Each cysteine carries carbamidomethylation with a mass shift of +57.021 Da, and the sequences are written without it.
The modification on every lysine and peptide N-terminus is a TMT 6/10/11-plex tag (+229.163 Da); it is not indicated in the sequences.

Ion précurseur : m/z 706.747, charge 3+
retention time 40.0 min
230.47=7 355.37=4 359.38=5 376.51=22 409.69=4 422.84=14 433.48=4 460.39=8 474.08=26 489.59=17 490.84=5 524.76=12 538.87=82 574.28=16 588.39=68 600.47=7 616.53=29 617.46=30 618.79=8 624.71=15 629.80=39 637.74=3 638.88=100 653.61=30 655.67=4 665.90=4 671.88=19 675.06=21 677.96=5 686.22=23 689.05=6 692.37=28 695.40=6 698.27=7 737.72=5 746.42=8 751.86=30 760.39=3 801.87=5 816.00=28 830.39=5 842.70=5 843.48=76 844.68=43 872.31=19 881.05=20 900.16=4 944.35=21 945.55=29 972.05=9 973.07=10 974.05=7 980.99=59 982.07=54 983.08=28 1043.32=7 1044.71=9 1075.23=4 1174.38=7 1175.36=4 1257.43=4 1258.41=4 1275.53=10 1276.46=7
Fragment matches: 376.51 y1 +K, 489.59 y2 +L, 617.46 y3 +Q, 746.42 y4 +E, 843.48 y5 +P, 944.35 y6 +T, 460.39 b2 +ET, 474.08 b4++ +KE, 1275.53 b7 +EVT, 751.86 b9++ +PE, 872.31 b11++ +QL, 600.47 y3-NH3, 677.96 b8-H2O++, 844.68 y5 iso1, 1276.46 b7 iso1
Rank 1: ETKEEVTPEQLK (high, 99%)
Mods: only the fixed ones
Formula: C85[13C]12H163N18[15N]3O30
Share of listed intensity explained: 27%
Precursor neutral mass: 2117.219 Da

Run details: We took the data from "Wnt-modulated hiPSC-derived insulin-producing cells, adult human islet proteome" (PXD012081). Sample: Homo sapiens. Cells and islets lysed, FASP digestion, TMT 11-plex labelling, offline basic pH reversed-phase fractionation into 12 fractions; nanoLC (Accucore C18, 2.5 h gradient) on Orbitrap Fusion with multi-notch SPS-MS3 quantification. Sample details: run type: fraction series; material: hiPSC-derived pancreatic endocrine cells and adult pancreatic islets (mixed in TMT pool); extract: basic pH reversed-phase peptide fraction. Proteins were proteolysed with trypsin. How were the spectra acquired? On Orbitrap Fusion, using CID. Fragment tolerance: 0.5 m/z.